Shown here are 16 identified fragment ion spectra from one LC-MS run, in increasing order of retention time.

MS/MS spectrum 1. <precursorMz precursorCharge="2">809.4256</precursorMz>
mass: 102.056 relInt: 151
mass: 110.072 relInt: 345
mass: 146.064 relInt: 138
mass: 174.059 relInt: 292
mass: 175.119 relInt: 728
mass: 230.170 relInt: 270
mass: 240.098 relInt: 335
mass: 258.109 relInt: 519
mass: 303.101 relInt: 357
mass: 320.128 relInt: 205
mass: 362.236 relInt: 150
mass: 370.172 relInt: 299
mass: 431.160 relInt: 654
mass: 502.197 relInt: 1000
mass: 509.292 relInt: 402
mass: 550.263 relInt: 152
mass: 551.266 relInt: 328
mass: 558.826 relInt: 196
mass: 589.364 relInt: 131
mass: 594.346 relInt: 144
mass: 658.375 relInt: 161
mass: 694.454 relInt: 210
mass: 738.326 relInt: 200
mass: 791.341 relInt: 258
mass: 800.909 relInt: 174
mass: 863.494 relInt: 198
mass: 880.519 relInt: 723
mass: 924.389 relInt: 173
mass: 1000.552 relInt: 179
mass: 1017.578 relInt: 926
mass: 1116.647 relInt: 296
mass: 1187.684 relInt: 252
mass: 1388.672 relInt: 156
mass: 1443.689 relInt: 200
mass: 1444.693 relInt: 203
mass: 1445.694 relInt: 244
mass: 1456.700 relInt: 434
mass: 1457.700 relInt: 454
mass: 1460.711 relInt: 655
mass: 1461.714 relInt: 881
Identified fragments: 502.197: b4, 1017.578: y6, 175.119: y1, 880.519: y5, 431.160: b3, 258.109: internal EQ, 509.292: y6²⁺, 303.101: b2, 110.072: imm(H), 240.098: internal EQ-H2O, 1116.647: y7, 174.059: b1, 1187.684: y8, 694.454: y3, 738.326: b6, 863.494: y5-NH3, 558.826: y7²⁺, 1000.552: y6-NH3, 800.909: prec-NH3²⁺, 924.389: b8, 658.375: y9²⁺, 102.056: imm(E), 594.346: y8²⁺, 146.064: a1
Top candidate: (+42.01)-MEQAVHGESK(+304.21)R (99%)

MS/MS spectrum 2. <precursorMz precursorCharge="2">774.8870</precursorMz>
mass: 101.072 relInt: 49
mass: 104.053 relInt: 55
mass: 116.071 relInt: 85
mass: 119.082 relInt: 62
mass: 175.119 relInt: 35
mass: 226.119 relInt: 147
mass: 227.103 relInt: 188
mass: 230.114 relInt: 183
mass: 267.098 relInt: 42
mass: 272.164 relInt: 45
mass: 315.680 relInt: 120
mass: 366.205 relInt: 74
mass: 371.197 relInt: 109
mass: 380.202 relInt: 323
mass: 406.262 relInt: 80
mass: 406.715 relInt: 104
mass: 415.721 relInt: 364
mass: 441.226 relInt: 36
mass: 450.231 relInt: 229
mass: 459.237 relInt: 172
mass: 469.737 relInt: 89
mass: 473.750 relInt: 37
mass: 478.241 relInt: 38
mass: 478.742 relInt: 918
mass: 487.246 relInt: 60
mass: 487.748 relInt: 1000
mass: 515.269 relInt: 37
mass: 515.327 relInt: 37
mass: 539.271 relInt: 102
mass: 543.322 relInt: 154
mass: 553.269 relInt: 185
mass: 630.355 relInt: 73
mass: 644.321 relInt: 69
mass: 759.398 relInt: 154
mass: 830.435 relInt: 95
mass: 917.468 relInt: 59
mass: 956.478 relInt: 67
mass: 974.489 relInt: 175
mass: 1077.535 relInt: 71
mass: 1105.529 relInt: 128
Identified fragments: 487.748: b7²⁺, 478.742: b7-H2O²⁺, 450.231: b6-H2O²⁺, 227.103: y2-NH3, 553.269: b8²⁺, 230.114: internal TQ, 974.489: b7, 459.237: b6²⁺, 543.322: b2, 759.398: b4, 226.119: y2-H2O, 1105.529: b8, 830.435: b5, 116.071: y1, 406.262: b1, 630.355: b3, 1077.535: a8, 644.321: b10-H2O²⁺, 956.478: b7-H2O, 917.468: b6, 104.053: imm(M), 101.072: imm(Q), 515.327: a2
Top candidate: (+304.21)-THSEASGMVTQP (99%)

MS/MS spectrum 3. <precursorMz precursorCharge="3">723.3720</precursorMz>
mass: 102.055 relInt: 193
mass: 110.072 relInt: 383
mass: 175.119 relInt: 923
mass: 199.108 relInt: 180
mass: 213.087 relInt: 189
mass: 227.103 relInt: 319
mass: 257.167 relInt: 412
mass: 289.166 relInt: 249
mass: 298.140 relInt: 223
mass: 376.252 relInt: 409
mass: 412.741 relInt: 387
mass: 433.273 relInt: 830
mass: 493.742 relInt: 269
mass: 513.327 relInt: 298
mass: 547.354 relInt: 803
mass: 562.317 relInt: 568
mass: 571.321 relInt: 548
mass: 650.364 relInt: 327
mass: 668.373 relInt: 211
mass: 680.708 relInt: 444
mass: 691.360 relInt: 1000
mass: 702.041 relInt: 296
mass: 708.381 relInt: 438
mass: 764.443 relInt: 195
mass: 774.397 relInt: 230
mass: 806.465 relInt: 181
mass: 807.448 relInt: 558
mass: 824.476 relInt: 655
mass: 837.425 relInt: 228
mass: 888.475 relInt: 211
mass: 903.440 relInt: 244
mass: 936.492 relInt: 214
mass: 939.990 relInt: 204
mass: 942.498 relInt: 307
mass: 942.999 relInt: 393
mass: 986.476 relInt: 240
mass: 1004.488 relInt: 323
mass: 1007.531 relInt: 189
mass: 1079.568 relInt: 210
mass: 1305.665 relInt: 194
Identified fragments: 691.360: b4, 175.119: y1, 433.273: b2, 824.476: y7-CH4SO, 562.317: b3, 257.167: y4-CH4SO²⁺, 1004.488: b7-CH4SO, 513.327: y4-CH4SO, 702.041: prec-CH4SO³⁺, 289.166: y4²⁺, 903.440: b6-CH4SO, 774.397: y6-NH3, 888.475: y7, 102.055: imm(E)
Top candidate: (+304.21)-GAEEM(+15.99)ETVIPVDVM(+15.99)RR (90%)

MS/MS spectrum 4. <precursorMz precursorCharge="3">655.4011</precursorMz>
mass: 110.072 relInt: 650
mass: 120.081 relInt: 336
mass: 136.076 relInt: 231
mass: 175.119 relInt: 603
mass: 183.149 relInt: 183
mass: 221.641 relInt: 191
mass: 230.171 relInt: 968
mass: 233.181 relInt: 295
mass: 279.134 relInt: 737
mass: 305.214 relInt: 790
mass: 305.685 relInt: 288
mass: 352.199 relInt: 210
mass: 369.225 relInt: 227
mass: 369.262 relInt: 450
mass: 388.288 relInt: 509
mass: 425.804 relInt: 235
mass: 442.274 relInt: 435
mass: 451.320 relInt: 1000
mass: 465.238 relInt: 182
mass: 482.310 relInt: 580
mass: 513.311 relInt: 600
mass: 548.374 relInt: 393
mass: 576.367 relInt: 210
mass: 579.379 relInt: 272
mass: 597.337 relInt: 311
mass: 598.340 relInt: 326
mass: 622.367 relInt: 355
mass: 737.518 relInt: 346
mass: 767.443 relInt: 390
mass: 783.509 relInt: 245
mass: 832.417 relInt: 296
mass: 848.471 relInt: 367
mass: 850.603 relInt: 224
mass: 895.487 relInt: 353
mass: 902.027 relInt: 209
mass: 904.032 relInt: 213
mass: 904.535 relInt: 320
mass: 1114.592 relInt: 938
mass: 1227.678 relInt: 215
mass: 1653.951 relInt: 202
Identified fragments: 451.320: y1, 1114.592: y7, 305.214: intact tag, 369.262: b1²⁺, 767.443: y4, 737.518: b1, 579.379: y2, 425.804: b2²⁺, 136.076: imm(Y), 850.603: b2, 1227.678: y8
Top candidate: (+304.21)-K(+304.21)LPSYGMQK(+304.21) (99%)

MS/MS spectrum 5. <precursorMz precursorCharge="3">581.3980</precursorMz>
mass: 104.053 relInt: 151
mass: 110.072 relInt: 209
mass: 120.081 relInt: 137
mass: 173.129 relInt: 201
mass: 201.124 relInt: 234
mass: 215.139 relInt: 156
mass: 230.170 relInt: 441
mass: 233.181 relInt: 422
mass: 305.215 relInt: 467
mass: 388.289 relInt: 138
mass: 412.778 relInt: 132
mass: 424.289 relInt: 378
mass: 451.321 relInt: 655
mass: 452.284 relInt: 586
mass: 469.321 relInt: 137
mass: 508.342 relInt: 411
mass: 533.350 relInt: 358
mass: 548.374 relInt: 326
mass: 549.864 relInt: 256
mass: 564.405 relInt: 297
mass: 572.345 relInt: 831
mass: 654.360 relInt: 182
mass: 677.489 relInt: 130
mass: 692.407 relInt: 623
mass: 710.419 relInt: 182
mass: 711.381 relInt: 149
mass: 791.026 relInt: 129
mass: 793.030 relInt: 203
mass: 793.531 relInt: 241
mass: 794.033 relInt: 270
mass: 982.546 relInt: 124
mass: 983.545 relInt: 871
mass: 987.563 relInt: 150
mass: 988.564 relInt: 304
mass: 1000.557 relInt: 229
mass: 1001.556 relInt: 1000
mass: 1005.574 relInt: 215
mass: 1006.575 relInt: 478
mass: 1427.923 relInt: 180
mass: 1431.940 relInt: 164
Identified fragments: 451.321: y1, 305.215: intact tag, 533.350: b4²⁺, 564.405: y2, 469.321: b3²⁺, 412.778: b2²⁺, 677.489: y3
Top candidate: (+304.21)-K(+304.21)SIQIIK(+304.21) (85%); else (+304.21)-K(+304.21)SLQLLK(+304.21) (5%)

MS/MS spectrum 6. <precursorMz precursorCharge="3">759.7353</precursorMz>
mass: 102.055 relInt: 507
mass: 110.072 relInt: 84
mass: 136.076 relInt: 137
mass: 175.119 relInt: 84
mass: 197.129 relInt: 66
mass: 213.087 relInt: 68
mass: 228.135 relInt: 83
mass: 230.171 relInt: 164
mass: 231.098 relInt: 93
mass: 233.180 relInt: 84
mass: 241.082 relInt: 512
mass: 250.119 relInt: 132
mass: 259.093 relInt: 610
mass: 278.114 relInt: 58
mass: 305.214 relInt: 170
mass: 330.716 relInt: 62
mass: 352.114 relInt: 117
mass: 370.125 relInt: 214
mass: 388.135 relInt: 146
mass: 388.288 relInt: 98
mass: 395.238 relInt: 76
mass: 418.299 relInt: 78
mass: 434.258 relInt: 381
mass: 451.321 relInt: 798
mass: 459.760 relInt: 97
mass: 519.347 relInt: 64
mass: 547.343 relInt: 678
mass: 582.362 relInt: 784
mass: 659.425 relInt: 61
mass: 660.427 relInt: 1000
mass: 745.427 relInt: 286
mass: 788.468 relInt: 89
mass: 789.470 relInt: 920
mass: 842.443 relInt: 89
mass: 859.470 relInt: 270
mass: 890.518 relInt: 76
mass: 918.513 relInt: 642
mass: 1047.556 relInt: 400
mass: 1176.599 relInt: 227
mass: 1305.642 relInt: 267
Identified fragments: 660.427: b3, 789.470: b4, 451.321: y1, 582.362: y2, 547.343: b2, 918.513: b5, 259.093: internal EE, 241.082: internal EE-H2O, 102.055: imm(E), 1047.556: b6, 434.258: b1, 745.427: y3, 859.470: y4, 1305.642: b8, 1176.599: b7, 370.125: internal EEE-H2O, 305.214: intact tag, 388.135: internal EEE, 136.076: imm(Y), 250.119: internal NY-CO, 231.098: internal EE-CO, 842.443: y4-NH3, 228.135: internal IN, 890.518: a5, 519.347: a2, 278.114: internal NY
Top candidate: (+304.21)-EIIEEEEEINYMK(+304.21) (99%)

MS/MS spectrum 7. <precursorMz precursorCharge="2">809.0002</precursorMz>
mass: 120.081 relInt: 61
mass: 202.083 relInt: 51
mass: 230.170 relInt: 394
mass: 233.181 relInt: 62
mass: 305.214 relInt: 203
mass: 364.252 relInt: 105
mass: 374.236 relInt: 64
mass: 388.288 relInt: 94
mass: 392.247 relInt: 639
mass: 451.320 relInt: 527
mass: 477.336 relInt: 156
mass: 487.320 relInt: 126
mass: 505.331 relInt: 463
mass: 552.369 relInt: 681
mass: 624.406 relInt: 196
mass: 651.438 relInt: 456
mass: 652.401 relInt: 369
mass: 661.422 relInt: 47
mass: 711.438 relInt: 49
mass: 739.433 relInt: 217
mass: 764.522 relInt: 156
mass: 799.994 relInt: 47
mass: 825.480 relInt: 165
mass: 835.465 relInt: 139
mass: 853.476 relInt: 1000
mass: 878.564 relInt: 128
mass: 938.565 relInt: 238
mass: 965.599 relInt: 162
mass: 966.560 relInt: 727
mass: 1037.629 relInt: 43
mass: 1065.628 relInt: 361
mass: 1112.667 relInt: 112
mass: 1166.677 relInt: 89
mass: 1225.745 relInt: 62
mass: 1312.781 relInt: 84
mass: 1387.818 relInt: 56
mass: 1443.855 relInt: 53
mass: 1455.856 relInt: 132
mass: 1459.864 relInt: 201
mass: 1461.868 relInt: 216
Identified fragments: 853.476: b5, 966.560: b6, 552.369: y2, 392.247: b1, 451.320: y1, 505.331: b2, 651.438: y3, 652.401: b3, 1065.628: b7, 938.565: a6, 739.433: b4, 305.214: intact tag, 624.406: a3, 825.480: a5, 965.599: y6, 477.336: a2, 764.522: y4, 835.465: b5-H2O, 878.564: y5, 487.320: b2-H2O, 1112.667: y7, 364.252: a1, 1166.677: b8, 1225.745: y8, 120.081: imm(F), 202.083: internal SN, 711.438: a4, 799.994: prec-H2O²⁺, 1037.629: a7
Top candidate: (+304.21)-SLFSNIVTK(+304.21) (99%)

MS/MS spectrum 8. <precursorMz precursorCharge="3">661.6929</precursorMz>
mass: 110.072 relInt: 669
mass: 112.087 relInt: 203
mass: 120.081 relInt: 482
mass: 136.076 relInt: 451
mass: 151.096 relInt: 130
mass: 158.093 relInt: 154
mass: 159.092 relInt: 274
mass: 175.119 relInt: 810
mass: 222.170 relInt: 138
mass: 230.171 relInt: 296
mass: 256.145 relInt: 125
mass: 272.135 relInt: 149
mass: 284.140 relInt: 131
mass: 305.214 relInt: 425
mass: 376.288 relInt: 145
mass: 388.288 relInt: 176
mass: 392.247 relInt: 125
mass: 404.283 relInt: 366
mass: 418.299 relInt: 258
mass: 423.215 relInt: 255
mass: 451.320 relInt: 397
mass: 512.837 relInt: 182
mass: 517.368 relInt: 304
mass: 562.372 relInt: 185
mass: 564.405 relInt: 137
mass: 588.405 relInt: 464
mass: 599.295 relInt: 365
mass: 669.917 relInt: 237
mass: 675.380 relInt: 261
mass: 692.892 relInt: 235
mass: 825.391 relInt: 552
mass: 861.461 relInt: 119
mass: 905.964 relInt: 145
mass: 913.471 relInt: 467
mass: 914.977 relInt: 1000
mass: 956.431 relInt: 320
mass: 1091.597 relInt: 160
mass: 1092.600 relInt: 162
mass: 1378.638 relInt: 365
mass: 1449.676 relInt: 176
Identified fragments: 175.119: y1, 825.391: y6, 120.081: imm(F), 588.405: b3, 136.076: imm(Y), 305.214: intact tag, 404.283: b1, 1378.638: y10-NH3, 599.295: y4, 956.431: y7, 517.368: b2, 159.092: imm(W), 692.892: b9²⁺, 112.087: imm(R-NH3), 1449.676: y11-NH3, 158.093: y1-NH3, 272.135: y2-NH3, 376.288: a1, 284.140: internal PW, 256.145: internal PW-CO
Top candidate: (+304.21)-VIAPWRMPEFYNR (99%)

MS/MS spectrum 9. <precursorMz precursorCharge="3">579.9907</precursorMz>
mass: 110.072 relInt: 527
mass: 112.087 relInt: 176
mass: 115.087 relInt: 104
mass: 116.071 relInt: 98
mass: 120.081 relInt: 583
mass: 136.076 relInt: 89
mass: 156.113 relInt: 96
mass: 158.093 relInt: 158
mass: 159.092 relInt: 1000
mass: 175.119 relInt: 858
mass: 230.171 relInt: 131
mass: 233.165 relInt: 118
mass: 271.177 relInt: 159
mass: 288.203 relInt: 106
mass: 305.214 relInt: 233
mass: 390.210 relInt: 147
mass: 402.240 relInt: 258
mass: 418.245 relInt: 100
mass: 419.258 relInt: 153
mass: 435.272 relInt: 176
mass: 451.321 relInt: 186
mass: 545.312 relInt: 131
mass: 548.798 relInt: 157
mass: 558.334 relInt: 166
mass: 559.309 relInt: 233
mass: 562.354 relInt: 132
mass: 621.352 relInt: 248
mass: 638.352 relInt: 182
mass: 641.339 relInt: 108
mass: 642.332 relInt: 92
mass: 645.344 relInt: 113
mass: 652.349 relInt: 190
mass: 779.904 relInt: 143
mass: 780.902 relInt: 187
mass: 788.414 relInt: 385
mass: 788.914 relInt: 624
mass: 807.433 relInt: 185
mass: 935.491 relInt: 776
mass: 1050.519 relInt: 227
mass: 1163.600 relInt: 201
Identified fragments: 159.092: imm(W), 175.119: y1, 935.491: y7, 120.081: imm(F), 402.240: b5²⁺, 621.352: y4, 305.214: intact tag, 559.309: b8²⁺, 1050.519: y8, 1163.600: y9, 652.349: b9²⁺, 807.433: y5, 112.087: imm(R-NH3), 435.272: y3, 558.334: b3-NH3, 271.177: y2-NH3, 158.093: y1-NH3, 419.258: b2, 288.203: y2, 418.245: y3-NH3
Top candidate: (+304.21)-GGRLDGAWWFLR (99%)

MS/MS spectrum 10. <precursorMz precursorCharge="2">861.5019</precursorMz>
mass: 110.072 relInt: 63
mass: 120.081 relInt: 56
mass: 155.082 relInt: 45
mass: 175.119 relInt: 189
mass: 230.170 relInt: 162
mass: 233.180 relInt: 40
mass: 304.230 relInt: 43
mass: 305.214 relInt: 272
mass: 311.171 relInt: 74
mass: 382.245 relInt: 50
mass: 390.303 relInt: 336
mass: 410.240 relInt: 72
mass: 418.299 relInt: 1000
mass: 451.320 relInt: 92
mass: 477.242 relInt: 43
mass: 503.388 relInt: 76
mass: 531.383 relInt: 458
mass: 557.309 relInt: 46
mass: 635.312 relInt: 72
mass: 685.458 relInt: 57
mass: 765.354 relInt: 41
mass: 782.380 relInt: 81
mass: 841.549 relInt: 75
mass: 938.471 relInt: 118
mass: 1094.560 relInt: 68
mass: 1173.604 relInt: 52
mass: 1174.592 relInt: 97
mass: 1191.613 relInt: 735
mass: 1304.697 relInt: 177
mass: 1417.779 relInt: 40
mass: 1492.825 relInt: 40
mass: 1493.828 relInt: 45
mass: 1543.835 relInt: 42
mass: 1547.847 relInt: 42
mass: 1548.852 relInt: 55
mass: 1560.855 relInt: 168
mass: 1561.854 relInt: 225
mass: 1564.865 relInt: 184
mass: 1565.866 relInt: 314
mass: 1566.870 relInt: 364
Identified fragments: 418.299: b1, 1191.613: y13, 531.383: b2, 390.303: a1, 305.214: intact tag, 175.119: y1, 1304.697: y14, 938.471: y10, 1174.592: y13-NH3, 782.380: y8, 503.388: a2, 841.549: b6, 311.171: internal PGVG, 410.240: internal PGVGV, 635.312: y7, 1094.560: y12, 685.458: b4, 120.081: imm(F), 1173.604: y13-H2O, 557.309: internal PGVGVF, 155.082: internal PG, 477.242: y5, 765.354: y8-NH3
Top candidate: (+304.21)-LLPGVGVFGTGSSAR (99%)

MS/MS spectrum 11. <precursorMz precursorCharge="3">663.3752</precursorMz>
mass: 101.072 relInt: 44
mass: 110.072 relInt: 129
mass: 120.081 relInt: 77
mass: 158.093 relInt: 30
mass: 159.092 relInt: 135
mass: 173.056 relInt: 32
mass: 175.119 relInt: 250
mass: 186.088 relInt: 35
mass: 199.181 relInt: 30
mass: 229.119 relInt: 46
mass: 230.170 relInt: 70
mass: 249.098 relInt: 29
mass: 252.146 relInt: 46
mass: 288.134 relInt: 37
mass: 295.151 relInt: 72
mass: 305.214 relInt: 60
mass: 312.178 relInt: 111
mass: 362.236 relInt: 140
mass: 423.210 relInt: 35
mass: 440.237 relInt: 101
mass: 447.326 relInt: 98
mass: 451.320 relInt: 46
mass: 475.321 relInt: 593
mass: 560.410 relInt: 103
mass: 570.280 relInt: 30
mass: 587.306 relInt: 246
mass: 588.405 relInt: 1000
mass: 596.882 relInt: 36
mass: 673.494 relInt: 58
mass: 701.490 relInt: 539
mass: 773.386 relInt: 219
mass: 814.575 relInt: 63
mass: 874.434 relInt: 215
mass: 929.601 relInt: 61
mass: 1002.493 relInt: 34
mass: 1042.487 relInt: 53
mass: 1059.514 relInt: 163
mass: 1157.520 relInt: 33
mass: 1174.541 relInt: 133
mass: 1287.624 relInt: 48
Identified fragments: 588.405: b3, 475.321: b2, 701.490: b4, 175.119: y1, 587.306: y4, 773.386: y5, 874.434: y6, 1059.514: y8, 362.236: b1, 159.092: imm(W), 1174.541: y9, 110.072: imm(H), 312.178: y2, 560.410: a3, 440.237: y3, 447.326: a2, 120.081: imm(F), 295.151: y2-NH3, 814.575: b5, 929.601: b6, 305.214: intact tag, 673.494: a4, 1042.487: y8-NH3, 1287.624: y10, 229.119: internal LD, 101.072: imm(Q), 288.134: internal TW, 186.088: internal GQ, 423.210: y3-NH3, 1002.493: y7, 1157.520: y9-NH3, 173.056: internal DG, 570.280: y4-NH3, 158.093: y1-NH3
Top candidate: (+304.21)-GLLLLDGQTWFQHR (99%)

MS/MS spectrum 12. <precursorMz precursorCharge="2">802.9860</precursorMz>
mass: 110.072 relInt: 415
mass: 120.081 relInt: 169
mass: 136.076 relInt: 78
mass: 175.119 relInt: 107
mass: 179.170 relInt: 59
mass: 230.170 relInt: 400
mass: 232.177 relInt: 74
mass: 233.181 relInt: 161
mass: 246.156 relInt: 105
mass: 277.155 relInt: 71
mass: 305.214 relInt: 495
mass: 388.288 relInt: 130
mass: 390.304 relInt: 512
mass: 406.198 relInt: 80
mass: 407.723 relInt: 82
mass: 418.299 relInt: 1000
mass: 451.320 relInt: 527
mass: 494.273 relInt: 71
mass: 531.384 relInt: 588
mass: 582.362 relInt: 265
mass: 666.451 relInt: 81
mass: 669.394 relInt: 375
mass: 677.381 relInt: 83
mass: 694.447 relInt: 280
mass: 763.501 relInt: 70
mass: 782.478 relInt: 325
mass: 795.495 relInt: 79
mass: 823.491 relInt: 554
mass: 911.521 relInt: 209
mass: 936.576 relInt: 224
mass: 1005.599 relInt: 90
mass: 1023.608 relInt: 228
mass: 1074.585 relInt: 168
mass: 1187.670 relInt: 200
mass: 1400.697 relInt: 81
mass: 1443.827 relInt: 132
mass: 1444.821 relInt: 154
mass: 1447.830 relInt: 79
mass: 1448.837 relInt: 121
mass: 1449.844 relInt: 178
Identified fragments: 418.299: b1, 531.384: b2, 823.491: b4, 451.320: y1, 390.304: a1, 305.214: intact tag, 669.394: y3, 782.478: y4, 694.447: b3, 582.362: y2, 1023.608: b6, 936.576: b5, 911.521: y5, 1187.670: y7, 1074.585: y6, 1005.599: b6-H2O, 666.451: a3, 406.198: internal LYE, 795.495: a4, 136.076: imm(Y), 277.155: internal LY
Top candidate: (+304.21)-ILYELSMK(+304.21) (99%)

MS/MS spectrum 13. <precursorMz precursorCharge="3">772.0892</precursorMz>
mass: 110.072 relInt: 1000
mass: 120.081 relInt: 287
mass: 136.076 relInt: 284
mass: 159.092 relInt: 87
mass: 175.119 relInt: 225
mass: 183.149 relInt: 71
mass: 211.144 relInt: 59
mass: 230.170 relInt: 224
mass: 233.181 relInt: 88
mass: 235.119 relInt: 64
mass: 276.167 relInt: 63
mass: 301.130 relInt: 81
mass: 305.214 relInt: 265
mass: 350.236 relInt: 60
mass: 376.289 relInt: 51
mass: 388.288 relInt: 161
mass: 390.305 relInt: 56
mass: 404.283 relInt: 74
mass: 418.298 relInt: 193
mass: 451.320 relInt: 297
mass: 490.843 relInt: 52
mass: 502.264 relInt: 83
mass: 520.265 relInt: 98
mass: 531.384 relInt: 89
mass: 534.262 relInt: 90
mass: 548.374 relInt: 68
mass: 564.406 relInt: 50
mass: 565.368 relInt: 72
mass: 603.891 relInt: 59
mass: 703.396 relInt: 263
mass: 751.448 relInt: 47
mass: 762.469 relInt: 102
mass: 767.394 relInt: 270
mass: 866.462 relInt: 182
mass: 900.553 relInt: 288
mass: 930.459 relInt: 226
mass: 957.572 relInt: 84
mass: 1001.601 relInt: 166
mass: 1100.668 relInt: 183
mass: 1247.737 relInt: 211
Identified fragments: 110.072: imm(H), 900.553: y8, 120.081: imm(F), 136.076: imm(Y), 767.394: b4, 305.214: intact tag, 703.396: b4-CH4SO, 930.459: b5, 175.119: y1, 1247.737: y11, 1100.668: y10, 866.462: b5-CH4SO, 1001.601: y9, 534.262: b6²⁺, 301.130: internal YH, 183.149: internal PL-CO, 211.144: internal PL
Top candidate: (+304.21)-M(+15.99)SLDYHFVTPLTSLTIR (90%)

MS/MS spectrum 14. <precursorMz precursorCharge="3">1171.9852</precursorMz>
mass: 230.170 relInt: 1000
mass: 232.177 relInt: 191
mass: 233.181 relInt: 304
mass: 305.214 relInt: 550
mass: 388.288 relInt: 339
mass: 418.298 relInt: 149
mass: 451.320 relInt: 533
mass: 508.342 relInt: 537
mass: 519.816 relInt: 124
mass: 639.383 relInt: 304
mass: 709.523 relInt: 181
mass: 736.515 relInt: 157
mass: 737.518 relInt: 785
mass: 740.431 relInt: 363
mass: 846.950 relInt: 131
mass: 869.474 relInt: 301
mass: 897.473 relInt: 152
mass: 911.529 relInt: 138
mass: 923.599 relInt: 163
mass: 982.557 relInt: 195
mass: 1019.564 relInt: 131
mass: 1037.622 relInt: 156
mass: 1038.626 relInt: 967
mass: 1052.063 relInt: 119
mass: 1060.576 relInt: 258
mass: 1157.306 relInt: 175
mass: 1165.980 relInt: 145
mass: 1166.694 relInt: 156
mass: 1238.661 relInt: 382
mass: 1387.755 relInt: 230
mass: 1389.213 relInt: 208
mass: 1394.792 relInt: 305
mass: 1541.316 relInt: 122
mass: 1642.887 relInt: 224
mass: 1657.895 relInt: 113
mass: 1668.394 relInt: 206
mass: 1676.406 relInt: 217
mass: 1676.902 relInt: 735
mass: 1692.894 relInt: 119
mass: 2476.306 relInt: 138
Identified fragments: 1038.626: b3, 737.518: b1, 305.214: intact tag, 508.342: y2, 451.320: y1, 1238.661: y19²⁺, 740.431: y4, 1394.792: y10, 639.383: y3, 869.474: y5, 1060.576: b12²⁺, 1387.755: b18²⁺, 1389.213: y21²⁺, 982.557: y6, 709.523: a1, 923.599: b2, 1166.694: b4, 897.473: b9²⁺, 1165.980: prec-H2O³⁺, 2476.306: y19, 911.529: y14²⁺, 1019.564: y16²⁺, 846.950: b8²⁺, 519.816: b3²⁺, 1052.063: b12-NH3²⁺, 1692.894: b8
Top candidate: (+304.21)-K(+304.21)WDQFYSETLGRPTTLIETMGK(+304.21) (99%)

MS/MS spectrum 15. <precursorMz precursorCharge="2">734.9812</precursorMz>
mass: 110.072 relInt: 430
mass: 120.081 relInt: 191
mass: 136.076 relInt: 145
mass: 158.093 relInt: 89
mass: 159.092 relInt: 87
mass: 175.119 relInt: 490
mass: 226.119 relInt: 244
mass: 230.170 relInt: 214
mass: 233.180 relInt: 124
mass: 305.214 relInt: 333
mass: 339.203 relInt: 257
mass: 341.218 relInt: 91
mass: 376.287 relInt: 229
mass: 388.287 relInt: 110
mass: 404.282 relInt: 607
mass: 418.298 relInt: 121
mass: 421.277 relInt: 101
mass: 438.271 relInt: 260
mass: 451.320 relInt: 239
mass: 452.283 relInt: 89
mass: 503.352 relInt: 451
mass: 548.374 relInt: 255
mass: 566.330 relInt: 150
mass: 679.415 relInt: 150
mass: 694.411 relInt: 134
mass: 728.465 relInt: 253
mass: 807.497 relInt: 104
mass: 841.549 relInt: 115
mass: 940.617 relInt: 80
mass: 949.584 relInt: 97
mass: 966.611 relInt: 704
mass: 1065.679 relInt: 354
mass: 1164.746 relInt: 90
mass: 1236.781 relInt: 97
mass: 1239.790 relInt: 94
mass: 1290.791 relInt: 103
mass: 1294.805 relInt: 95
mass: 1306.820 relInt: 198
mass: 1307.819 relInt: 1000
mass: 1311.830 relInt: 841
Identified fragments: 966.611: y8, 404.282: b1, 175.119: y1, 503.352: b2, 1065.679: y9, 305.214: intact tag, 438.271: internal VPQL, 339.203: internal PQL, 728.465: b4, 376.287: a1, 679.415: internal PQLVQI, 566.330: internal PQLVQ, 841.549: b5, 949.584: y8-NH3, 341.218: internal QLV, 158.093: y1-NH3, 940.617: b6
Top candidate: (+304.21)-VVPQLVQILR (99%)

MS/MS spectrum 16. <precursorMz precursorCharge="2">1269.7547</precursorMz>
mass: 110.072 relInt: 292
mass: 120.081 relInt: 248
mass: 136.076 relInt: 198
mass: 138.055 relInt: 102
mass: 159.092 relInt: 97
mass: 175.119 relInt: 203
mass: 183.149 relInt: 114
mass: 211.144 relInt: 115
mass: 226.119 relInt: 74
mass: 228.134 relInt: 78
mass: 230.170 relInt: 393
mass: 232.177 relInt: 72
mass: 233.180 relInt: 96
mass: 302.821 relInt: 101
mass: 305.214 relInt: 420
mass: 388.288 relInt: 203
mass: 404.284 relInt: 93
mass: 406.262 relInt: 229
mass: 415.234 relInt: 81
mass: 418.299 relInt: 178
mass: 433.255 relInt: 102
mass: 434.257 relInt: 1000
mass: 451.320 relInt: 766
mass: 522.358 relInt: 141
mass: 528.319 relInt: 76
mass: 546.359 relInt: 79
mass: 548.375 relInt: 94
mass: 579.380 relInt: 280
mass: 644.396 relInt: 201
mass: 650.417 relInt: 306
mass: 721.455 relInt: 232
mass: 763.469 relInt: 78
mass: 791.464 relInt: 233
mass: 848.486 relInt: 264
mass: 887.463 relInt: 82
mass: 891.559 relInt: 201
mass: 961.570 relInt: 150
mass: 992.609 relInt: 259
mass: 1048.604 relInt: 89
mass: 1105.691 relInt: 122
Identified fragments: 434.257: b1, 451.320: y1, 305.214: intact tag, 650.417: y4, 579.380: y3, 848.486: b5, 992.609: y8, 120.081: imm(F), 791.464: b4, 721.455: y5, 406.262: a1, 644.396: b3, 891.559: y7, 961.570: b6, 522.358: y2, 1105.691: y9, 211.144: internal PL, 183.149: internal PL-CO, 1048.604: b7, 415.234: internal PLFG, 763.469: a4, 228.134: internal NI, 528.319: internal PLFGI
Top candidate: (+304.21)-EPLFGISTGNIITGLAAGAK(+304.21) (90%)

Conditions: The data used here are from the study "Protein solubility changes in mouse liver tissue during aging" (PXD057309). Sample source (organism): Mus musculus. Sample conditions: run type: fraction series; material: liver; fraction: 15. Cleavage enzyme: trypsin. Instrument: Orbitrap Exploris 480 (fragmentation by HCD).